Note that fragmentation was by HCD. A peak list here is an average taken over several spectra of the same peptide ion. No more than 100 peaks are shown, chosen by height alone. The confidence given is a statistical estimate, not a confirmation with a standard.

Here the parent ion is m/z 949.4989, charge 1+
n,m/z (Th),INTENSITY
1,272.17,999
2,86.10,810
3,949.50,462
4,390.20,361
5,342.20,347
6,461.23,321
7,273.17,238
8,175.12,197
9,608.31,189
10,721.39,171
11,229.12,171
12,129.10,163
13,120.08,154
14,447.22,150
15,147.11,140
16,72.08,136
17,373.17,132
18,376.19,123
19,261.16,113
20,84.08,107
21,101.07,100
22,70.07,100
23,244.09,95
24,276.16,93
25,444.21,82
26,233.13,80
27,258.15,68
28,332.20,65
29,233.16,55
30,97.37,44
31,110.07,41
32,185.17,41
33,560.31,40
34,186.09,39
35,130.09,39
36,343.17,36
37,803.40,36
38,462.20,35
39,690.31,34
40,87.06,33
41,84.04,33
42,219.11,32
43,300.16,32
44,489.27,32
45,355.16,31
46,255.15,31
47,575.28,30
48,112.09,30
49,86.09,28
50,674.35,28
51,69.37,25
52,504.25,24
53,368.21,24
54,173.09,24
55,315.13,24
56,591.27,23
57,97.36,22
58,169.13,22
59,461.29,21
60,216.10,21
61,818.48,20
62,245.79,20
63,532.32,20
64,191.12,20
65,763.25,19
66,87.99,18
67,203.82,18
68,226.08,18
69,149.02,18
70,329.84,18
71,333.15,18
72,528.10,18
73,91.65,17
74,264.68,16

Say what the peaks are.
147.11 y1 +K, 276.16 y2 +E, 390.20 y3 +N, 461.23 y4 +A, 608.31 y5 +F, 721.39 y6 +L, 229.12 b2 +LD, 342.20 b3 +L, 489.27 b4 +F, 560.31 b5 +A, 674.35 b6 +N, 803.40 b7 +E, 129.10 y1-H2O, 258.15 y2-H2O, 444.21 y4-NH3, 591.27 y5-NH3, 532.32 a5, 949.50 prec, 186.09 int AN, 191.12 int FA-CO, 216.10 int NE-CO, 219.11 int FA, 226.08 int NE-H2O, 233.16 int LF-CO, 244.09 int NE, 261.16 int LF, 315.13 int ANE, 332.20 int LFA, 333.15 int FAN, 376.19 int DLF, 447.22 int DLFA, 462.20 int FANE, 84.04 imm. E-H2O, 84.08 imm. K-NH3, 86.10 imm. L/I, 87.06 imm. N, 120.08 imm. F

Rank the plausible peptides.
LDLFANEK
Assignment confidence: 0.99

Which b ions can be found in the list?
b2, b3, b4, b5, b6 and b7.